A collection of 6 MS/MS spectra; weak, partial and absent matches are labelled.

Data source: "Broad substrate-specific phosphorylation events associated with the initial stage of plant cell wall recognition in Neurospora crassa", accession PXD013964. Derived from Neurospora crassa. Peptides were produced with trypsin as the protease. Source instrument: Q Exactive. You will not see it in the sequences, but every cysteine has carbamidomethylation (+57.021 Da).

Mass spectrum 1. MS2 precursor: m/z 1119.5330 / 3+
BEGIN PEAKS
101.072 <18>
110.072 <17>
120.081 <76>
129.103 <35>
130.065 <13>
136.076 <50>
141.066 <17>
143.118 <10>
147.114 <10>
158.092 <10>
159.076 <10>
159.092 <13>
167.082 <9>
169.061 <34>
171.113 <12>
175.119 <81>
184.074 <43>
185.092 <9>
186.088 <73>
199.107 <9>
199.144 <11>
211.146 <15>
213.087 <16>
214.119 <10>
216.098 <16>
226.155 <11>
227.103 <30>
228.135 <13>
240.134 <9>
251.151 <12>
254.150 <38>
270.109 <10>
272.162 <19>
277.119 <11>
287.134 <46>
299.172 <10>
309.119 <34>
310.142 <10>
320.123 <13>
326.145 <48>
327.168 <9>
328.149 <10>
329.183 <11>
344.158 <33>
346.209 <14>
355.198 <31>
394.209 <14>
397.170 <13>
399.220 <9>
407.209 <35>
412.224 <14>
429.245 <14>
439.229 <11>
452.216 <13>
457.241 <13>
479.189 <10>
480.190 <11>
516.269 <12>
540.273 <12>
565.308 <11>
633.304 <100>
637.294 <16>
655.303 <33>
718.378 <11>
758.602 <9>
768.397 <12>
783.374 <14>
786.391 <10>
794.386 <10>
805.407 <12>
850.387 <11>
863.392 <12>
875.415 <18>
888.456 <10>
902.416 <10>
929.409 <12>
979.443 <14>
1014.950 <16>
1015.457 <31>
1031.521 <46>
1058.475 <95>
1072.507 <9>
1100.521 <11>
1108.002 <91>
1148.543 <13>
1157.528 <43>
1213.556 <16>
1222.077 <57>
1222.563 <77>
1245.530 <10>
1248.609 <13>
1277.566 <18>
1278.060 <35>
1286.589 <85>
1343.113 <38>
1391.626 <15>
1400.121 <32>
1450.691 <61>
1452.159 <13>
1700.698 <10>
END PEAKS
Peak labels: 101.072 (Imm-Q), 136.076 (Imm-Y), 141.066 (int(TG-H2O)), 143.118 (int(GI-CO)), 158.092 (a2), 159.076 (int(TG)), 169.061 (b2-NH3), 171.113 (int(GI)), 175.119 (y1), 186.088 (b2), 199.107 (int(EP-CO)), 199.144 (int(VV)), 216.098 (int(TN)), 227.103 (int(EP)), 228.135 (int(NL)), 254.150 (int(TGI-H2O)), 270.109 (b3-NH3), 272.162 (int(TGI)), 287.134 (b3), 310.142 (int(PET-H2O)), 326.145 (b4-H2O), 328.149 (int(PET)), 329.183 (int(ITN)), 344.158 (b4), 407.209 (y3), 429.245 (a5), 439.229 (b5-H2O), 457.241 (b5), 516.269 (y8++), 540.273 (b6-H2O), 633.304 (y5), 655.303 (b7-NH3), 768.397 (b8-NH3), 863.392 (y14++), 875.415 (y7), 979.443 (y16++), 1014.950 (y17++), 1015.457 (y17++ isotope), 1031.521 (y8), 1058.475 (y18++), 1100.521 (y29+++), 1108.002 (y19++), 1148.543 (y20-H2O++), 1157.528 (y20++), 1213.556 (y21-NH3++), 1222.077 (y21++), 1277.566 (y22-H2O++), 1278.060 (y22-NH3++), 1286.589 (y22++), 1343.113 (y23++), 1391.626 (y24-NH3++), 1450.691 (y25++)
Assignment: GQTGITNLEEVVSATMYSSQNDRIEPETMR
Estimated probability: 0.99

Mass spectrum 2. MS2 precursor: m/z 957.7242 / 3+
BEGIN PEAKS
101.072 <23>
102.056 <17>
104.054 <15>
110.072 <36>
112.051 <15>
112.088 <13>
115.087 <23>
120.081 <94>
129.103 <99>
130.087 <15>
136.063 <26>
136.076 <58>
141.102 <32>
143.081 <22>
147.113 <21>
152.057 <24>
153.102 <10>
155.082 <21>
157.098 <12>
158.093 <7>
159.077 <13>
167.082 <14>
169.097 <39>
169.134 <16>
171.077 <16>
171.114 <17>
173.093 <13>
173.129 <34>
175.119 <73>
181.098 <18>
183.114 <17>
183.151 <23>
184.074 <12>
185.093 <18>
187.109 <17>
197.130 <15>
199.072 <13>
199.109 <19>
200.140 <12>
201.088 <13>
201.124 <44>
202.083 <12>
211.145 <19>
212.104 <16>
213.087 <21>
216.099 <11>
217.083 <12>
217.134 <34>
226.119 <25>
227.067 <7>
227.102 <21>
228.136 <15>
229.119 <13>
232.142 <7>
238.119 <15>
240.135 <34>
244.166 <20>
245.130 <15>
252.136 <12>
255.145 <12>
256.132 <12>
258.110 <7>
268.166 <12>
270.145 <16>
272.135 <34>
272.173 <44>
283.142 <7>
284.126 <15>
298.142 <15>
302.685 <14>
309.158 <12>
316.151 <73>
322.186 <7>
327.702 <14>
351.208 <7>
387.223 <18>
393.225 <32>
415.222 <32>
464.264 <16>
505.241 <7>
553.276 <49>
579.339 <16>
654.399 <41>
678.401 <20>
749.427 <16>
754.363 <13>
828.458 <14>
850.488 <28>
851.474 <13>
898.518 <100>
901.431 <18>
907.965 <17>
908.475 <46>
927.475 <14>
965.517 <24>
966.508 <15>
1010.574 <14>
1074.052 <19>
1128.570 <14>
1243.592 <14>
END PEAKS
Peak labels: 104.054 (Imm-M), 112.088 (Imm-R-NH3), 120.081 (Imm-F), 136.076 (Imm-Y), 158.093 (y1-NH3), 175.119 (y1), 272.135 (b2), 322.186 (y2), 387.223 (int(TATL)), 393.225 (y3), 464.264 (y4), 553.276 (b5-H3PO4), 678.401 (y6), 749.427 (y7), 850.488 (y8), 965.517 (y9), 1128.570 (y10), 1243.592 (y11)
Assignment: RDPTT(ph)PDTDSTDDMDYDTATLAAFR
Estimated probability: 0.65
Runners-up: RDPT(ph)TPDTDSTDDMDYDTATLAAFR [0.25]; RDPTTPDT(ph)DSTDDMDYDTATLAAFR [0.05]

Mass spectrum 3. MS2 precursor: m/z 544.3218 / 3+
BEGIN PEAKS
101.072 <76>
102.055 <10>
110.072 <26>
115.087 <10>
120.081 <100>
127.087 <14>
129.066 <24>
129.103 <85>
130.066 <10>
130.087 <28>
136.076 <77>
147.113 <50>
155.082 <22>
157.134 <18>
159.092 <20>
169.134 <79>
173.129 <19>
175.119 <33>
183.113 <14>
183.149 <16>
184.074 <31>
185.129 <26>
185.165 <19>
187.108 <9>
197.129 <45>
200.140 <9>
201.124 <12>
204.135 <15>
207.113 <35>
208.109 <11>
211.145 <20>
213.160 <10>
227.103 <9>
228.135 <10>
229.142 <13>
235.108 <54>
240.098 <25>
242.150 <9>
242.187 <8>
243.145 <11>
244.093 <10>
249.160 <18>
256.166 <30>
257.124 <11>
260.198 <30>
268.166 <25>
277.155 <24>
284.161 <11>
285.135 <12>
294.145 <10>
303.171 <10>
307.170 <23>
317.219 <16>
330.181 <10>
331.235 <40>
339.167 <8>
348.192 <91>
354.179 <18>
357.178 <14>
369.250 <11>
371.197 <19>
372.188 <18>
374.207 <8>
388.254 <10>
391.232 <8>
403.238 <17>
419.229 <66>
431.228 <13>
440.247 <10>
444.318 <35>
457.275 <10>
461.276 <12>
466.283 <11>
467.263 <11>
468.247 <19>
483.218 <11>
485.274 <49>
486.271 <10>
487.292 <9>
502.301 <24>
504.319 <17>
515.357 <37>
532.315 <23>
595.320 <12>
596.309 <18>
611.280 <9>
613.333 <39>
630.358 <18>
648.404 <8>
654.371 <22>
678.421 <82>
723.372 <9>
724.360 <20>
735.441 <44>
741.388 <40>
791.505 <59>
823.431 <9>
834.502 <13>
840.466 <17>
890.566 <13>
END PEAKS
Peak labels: 101.072 (Imm-Q), 102.055 (Imm-E), 129.103 (y1-H2O), 130.087 (y1-NH3), 136.076 (Imm-Y), 147.113 (y1), 242.187 (y2-H2O), 243.145 (b2), 256.166 (int(ALA)), 260.198 (y2), 307.170 (b5++), 331.235 (y3), 339.167 (int(NEI-H2O)), 348.192 (int(IYA)), 354.179 (b3-H2O), 357.178 (int(NEI)), 369.250 (int(ALAL)), 371.197 (b6++), 372.188 (b3), 419.229 (int(YALA)), 444.318 (y4), 457.275 (a4), 461.276 (int(IYAL)), 467.263 (b4-H2O), 468.247 (b4-NH3), 485.274 (b4), 515.357 (y5), 595.320 (b5-H2O), 596.309 (b5-NH3), 613.333 (b5), 678.421 (y6), 724.360 (b6-NH3), 741.388 (b6), 791.505 (y7), 823.431 (b7-NH3), 840.466 (b7), 890.566 (y8)
Assignment: KNEIQQVIYALALK
Estimated probability: 0.99

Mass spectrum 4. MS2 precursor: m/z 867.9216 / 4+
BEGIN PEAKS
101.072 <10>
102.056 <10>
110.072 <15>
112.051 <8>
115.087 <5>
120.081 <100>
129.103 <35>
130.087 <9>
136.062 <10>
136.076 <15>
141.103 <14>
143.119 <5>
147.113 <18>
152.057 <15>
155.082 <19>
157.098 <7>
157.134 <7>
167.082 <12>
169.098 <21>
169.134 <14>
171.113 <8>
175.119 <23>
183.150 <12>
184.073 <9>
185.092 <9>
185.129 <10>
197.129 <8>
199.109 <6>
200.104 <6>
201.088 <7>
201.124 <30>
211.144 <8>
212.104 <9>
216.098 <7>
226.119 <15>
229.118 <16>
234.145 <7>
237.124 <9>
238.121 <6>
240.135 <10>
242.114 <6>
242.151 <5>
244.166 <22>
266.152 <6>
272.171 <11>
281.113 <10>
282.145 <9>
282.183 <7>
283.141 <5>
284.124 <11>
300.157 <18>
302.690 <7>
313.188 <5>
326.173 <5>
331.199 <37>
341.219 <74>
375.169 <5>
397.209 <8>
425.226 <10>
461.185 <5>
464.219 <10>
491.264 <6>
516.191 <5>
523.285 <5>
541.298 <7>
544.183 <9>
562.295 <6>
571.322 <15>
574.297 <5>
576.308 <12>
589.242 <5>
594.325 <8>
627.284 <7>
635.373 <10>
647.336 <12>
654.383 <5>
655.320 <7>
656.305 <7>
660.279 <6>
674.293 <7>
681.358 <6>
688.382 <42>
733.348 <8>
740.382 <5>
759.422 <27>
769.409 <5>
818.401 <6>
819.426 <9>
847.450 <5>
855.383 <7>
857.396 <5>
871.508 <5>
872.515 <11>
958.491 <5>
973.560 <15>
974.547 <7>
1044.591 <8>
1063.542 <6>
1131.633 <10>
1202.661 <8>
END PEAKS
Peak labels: 101.072 (Imm-Q), 102.056 (Imm-E), 120.081 (Imm-F), 129.103 (y1-H2O), 130.087 (y1-NH3), 147.113 (y1), 157.098 (y3-H2O++), 201.124 (a2), 216.098 (int(SGA)), 229.118 (b2), 234.145 (y2), 242.151 (int(GAI)), 282.183 (int(LPA)), 300.157 (int(AID)), 313.188 (y3-H2O), 326.173 (b3), 331.199 (y3), 397.209 (b4), 740.382 (b7), 819.426 (y8), 1063.542 (y10)
Assignment: DLPALETDLGSGAIDSSALIS(ph)PTTPFSQSSVPSK
Estimated probability: 0.30
Runners-up: DLPALETDLGS(ph)GAIDSSALISPTTPFSQSSVPSK [0.15]; DLPALETDLGSGAIDSSALISPTT(ph)PFSQSSVPSK [0.15]; DLPALETDLGSGAIDS(ph)SALISPTTPFSQSSVPSK [0.10]

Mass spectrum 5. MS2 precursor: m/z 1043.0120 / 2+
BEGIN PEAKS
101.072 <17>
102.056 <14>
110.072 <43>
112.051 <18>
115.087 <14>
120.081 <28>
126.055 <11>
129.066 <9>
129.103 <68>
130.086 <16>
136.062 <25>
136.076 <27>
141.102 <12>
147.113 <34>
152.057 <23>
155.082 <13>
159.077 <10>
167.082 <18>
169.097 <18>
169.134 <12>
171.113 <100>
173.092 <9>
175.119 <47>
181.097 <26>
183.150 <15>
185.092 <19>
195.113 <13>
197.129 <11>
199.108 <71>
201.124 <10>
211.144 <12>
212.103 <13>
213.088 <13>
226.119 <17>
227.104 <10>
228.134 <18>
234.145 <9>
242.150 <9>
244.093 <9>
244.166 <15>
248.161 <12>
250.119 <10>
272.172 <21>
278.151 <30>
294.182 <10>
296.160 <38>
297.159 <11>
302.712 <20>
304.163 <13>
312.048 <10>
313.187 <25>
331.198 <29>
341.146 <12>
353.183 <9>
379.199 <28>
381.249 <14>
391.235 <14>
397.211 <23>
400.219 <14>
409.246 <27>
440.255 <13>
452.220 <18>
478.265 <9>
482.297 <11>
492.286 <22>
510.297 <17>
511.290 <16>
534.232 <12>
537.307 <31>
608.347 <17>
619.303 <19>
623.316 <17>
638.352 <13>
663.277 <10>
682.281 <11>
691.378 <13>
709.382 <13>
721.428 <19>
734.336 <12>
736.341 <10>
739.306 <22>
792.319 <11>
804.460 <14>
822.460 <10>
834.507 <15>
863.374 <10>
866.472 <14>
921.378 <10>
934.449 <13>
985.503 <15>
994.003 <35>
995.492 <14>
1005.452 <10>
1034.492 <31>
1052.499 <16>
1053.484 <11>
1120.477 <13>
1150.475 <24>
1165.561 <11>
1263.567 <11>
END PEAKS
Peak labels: 101.072 (Imm-Q), 129.103 (y1-H2O), 130.086 (y1-NH3), 147.113 (y1), 171.113 (a2), 181.097 (b2-H2O), 199.108 (b2), 226.119 (int(AGP)), 234.145 (y2), 278.151 (b3-H2O), 296.160 (b3), 313.187 (y3-H2O), 331.198 (y3), 341.146 (int(PDQ)), 379.199 (b4-H2O), 397.211 (b4), 400.219 (y4-H3PO4), 409.246 (int(PPTI)), 482.297 (a5), 492.286 (b5-H2O), 510.297 (b5), 511.290 (int(PTIQA)), 537.307 (int(PPTIQ)), 638.352 (b6), 682.281 (y6), 691.378 (b7-H2O), 709.382 (b7), 739.306 (y7), 792.319 (y8-H2O), 804.460 (b8-H2O), 822.460 (b8), 921.378 (y9-NH3), 1034.492 (precursor-NH3++), 1052.499 (y11-H3PO4), 1150.475 (y11), 1263.567 (y12)
Assignment: TPPTIQAILPDQAGPSS(ph)PSK
Estimated probability: 0.95

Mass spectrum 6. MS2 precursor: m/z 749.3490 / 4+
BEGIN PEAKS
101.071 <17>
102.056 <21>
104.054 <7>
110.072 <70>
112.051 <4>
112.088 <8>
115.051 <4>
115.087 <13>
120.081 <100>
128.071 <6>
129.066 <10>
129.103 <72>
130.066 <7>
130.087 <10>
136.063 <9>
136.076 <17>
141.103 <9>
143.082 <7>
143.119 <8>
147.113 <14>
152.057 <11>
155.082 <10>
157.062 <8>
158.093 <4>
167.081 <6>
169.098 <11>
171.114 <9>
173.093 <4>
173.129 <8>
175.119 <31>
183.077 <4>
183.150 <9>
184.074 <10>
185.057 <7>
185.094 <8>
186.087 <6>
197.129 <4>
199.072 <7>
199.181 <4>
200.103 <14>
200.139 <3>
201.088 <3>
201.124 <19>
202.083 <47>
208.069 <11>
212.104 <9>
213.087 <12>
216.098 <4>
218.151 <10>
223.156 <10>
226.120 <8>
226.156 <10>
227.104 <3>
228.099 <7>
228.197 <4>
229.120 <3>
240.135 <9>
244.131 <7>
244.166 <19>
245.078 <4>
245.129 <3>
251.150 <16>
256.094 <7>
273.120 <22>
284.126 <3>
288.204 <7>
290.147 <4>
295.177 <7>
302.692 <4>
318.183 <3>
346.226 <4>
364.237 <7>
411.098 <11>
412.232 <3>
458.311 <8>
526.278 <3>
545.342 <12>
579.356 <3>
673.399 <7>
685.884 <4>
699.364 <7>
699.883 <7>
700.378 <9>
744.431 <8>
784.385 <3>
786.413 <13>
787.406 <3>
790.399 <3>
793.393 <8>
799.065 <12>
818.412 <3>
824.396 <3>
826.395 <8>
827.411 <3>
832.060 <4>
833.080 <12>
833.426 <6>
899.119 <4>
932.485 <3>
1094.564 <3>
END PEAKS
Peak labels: 101.071 (Imm-Q), 102.056 (Imm-E), 110.072 (Imm-H), 112.088 (Imm-R-NH3), 129.103 (y1-H2O), 130.087 (y1-NH3), 147.113 (y1), 184.074 (b2-H2O), 185.057 (b2-NH3), 200.139 (y2-H2O), 201.124 (y2-NH3), 202.083 (b2), 218.151 (y2), 256.094 (b3-NH3), 273.120 (b3), 412.232 (y4), 526.278 (y5), 786.413 (y15++), 1094.564 (y11)
Assignment: SNAQT(ph)PSDLRGESPSRHPTEAAVNGHAK
Estimated probability: 0.55
Runners-up: SNAQTPSDLRGES(ph)PSRHPTEAAVNGHAK [0.25]; SNAQTPS(ph)DLRGESPSRHPTEAAVNGHAK [0.05]